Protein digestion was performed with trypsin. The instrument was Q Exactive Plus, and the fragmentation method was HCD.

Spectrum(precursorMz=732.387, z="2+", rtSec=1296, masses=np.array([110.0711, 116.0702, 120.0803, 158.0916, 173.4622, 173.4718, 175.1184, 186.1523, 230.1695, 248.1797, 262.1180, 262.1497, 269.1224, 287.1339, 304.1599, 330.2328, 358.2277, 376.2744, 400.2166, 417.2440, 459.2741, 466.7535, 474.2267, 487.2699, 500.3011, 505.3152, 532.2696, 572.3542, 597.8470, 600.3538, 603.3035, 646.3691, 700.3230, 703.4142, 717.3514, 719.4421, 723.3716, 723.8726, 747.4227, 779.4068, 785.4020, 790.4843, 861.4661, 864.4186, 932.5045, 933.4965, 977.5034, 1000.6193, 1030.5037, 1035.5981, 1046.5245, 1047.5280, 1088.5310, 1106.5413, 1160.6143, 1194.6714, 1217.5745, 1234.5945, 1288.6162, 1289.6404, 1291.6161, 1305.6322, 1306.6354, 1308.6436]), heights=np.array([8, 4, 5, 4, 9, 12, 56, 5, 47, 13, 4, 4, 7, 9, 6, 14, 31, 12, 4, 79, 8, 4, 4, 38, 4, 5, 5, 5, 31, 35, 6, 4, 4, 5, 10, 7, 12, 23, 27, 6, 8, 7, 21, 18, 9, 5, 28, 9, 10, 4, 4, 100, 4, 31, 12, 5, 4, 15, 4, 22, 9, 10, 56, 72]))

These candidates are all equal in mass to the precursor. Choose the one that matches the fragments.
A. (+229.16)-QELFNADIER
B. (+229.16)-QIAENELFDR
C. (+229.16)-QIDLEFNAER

A
Compare the matched b and y ions: 17 for A, 4 for B and 6 for C.

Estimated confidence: 99%
Interpreted peaks:
- 175.1184: y1
- 304.1599: y2
- 417.2440: y3
- 532.2696: y4
- 603.3035: y5
- 717.3514: y6
- 864.4186: y7
- 977.5034: y8
- 1106.5413: y9
- 358.2277: b1
- 487.2699: b2
- 600.3538: b3
- 747.4227: b4
- 861.4661: b5
- 932.5045: b6
- 1047.5280: b7
- 1160.6143: b8
- 158.0916: y1-NH3
- 287.1339: y2-NH3
- 400.2166: y3-NH3
- 700.3230: y6-NH3
- 1088.5310: y9-H2O
- 1030.5037: b7-NH3
- 330.2328: a1
- 459.2741: a2
- 572.3542: a3
- 723.8726: precursor-NH3(2+)
- 262.1180: int FN
- 120.0803: immonium F
- 230.1695: intact tag